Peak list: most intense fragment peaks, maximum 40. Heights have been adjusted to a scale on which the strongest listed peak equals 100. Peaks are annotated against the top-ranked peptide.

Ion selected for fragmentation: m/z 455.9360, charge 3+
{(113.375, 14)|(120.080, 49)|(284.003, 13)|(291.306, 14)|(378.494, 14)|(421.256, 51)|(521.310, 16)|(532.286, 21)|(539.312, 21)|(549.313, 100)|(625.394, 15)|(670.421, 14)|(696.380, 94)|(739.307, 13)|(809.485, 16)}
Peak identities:
m/z 421.256: y3
m/z 549.313: y4
m/z 696.380: y5
m/z 670.421: b6
m/z 532.286: y4-NH3
m/z 539.312: b5-H2O
m/z 120.080: immonium F
Interpretation: EKLSVLFQFVR
How sure: 0.90
Formula: C65H104N16O16 | Calculated mass: 1364.7816 Da | Error: +3.3 ppm | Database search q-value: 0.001 | Protein: UBX domain protein 6 (Ubxn6, A0A0G2K012) | Residues: 439-449 | Taxon: Rattus norvegicus | Order taken from the database: E1-L6, F9-R11

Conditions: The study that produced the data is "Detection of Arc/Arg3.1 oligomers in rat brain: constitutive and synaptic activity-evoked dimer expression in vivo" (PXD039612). In terms of species, the sample is from Rattus norvegicus. DSG-crosslinked tissue lysates immunoprecipitated (anti-Arc antibody or nanobody), SDS-PAGE, Coomassie-stained bands excised, in-gel trypsin digest; nanoLC C18 with Exploris 480, FAIMS (CV -45/-65 V), DDA. Protease: trypsin. Run on Orbitrap Exploris 480, fragmented with HCD.